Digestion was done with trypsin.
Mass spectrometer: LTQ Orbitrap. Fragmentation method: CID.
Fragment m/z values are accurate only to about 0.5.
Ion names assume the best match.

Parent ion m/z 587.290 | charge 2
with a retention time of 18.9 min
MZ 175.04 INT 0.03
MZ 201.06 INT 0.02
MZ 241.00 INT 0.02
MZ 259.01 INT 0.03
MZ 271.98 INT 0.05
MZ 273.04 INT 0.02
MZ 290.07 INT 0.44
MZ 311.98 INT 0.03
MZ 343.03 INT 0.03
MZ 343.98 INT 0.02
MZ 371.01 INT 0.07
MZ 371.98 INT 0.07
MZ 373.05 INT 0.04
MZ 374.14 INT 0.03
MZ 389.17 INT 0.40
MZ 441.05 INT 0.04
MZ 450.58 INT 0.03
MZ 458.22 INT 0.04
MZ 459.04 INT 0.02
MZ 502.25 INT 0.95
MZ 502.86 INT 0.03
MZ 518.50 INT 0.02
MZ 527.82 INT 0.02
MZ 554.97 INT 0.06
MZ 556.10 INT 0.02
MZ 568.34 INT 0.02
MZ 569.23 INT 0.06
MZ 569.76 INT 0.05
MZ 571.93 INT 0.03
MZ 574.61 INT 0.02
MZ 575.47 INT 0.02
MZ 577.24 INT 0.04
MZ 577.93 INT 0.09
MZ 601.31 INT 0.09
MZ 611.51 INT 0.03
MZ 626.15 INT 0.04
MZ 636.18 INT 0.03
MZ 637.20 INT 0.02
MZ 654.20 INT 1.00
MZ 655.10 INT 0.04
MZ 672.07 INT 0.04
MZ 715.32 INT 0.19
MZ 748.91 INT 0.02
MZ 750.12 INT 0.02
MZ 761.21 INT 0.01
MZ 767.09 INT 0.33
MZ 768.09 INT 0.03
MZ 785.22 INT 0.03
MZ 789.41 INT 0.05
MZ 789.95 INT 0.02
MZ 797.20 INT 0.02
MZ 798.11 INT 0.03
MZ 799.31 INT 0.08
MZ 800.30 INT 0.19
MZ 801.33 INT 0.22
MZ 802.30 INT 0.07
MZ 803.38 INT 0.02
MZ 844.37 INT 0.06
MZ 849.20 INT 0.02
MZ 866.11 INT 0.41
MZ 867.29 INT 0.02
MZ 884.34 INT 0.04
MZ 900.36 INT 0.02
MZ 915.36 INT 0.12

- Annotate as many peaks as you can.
  175.04 = y1 +R; 290.07 = y2 +D; 389.17 = y3 +V; 502.25 = y4 +L; 601.31 = y5 +V; 715.32 = y6 +N; 844.37 = y7 +E; 915.36 = y8 +A; 458.22 = y8 2+; 259.01 = b2 +EE; 672.07 = b6; 785.22 = b7 +L; 884.34 = b8 +V; 271.98 = y2-H2O; 311.98 = b3-H2O; 441.05 = b4-H2O; 654.20 = b6-H2O; 577.93 = parent-H2O 2+

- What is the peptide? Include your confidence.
  EEAENVLVDR - 0.99